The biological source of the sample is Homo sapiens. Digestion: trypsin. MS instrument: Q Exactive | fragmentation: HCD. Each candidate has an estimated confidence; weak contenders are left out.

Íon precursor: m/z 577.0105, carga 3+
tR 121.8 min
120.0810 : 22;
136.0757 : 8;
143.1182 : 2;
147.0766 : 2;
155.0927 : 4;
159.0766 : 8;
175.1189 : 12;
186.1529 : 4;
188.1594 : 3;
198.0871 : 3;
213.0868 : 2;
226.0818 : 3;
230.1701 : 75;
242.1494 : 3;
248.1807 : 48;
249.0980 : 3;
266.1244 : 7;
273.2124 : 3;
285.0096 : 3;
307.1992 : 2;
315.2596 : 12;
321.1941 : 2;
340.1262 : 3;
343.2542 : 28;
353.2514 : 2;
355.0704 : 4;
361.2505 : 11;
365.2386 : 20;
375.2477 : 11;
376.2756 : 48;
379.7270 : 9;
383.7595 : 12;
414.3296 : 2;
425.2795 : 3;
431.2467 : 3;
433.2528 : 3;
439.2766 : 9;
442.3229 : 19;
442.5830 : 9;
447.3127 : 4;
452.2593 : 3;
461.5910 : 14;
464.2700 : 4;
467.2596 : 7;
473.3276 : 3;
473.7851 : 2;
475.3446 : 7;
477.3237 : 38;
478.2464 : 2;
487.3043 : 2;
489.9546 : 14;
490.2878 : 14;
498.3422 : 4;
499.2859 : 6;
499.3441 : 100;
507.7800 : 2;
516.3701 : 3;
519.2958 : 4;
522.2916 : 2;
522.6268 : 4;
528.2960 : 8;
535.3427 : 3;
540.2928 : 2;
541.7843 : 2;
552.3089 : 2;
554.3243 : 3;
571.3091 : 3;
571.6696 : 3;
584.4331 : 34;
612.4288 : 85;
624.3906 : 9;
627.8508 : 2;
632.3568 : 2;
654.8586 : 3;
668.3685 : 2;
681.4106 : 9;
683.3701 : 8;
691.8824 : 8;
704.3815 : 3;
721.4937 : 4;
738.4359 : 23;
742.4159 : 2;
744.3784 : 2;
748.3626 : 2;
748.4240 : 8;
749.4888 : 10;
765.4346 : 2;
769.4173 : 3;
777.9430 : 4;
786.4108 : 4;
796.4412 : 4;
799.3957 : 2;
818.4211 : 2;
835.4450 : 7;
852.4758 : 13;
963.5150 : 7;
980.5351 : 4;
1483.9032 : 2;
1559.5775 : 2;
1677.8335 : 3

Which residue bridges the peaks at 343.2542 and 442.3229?
Between the peaks lies a gap of 99.0687, matching valine (V), for which the residue mass is 99.0684.

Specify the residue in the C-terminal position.
That is lysine (K).

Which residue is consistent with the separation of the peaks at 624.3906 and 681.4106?
Gap of 57.0200 observed, consistent with residue mass 57.0215 for glycine (G).

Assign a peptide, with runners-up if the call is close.
1. (tmt)-LVGIHQNGGFTK(tmt), very high, 99%

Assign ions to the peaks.
376.2756 = y1; 477.3237 = y2; 624.3906 = y3; 681.4106 = y4; 738.4359 = y5; 852.4758 = y6; 980.5351 = y7; 343.2542 = b1; 442.3229 = b2; 499.3441 = b3; 612.4288 = b4; 749.4888 = b5; 375.2477 = b5(2+); 439.2766 = b6(2+); 835.4450 = y6-17; 963.5150 = y7-17; 668.3685 = b11-18(2+); 315.2596 = a1; 414.3296 = a2; 584.4331 = a4; 721.4937 = a5; 266.1244 = internal-HQ; 120.0810 = Imm-F; 230.1701 = cleaved tag

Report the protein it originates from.
Protein wntless homolog (WLS, Q5T9L3), residues 221 to 232.

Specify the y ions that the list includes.
y1, y2, y3, y4, y5, y6 and y7.

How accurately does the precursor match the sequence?
Compared with the calculated m/z (577.0102), the error amounts to +0.5 ppm.

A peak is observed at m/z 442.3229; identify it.
mz=442.3229; ion=b2; description=the first 2 residues (LV), charge 1+